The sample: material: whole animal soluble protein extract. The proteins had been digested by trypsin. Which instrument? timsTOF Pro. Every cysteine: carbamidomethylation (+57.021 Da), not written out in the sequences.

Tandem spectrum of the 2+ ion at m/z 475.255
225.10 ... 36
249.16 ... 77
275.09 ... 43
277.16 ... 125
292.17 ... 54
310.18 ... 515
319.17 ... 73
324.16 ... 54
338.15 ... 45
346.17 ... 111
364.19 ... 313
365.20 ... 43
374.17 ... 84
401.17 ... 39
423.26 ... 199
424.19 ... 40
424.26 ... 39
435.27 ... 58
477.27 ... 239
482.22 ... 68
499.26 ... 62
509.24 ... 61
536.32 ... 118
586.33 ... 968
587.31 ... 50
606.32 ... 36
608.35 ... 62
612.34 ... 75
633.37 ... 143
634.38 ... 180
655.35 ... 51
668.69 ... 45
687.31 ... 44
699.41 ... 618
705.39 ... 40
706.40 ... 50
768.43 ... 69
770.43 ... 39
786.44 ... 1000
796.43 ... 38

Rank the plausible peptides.
YSIYIYK
Probability: 99%

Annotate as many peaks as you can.
310.18 → y2
423.26 → y3
586.33 → y4
699.41 → y5
786.44 → y6
364.19 → b3
768.43 → y6-H2O
346.17 → b3-H2O
509.24 → b4-H2O
249.16 → int IY-CO
277.16 → int IY
477.27 → int SIYI

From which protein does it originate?
Histone H2B (B2ZF74), residues 40 to 46 (other genes whose proteins hold it: 23).

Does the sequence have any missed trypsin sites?
Zero missed sites.

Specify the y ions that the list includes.
y2, y3, y4, y5 and y6.

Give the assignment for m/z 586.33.
The ion y4 accounts for m/z 586.33: the last 4 residues (YIYK), charge 1+.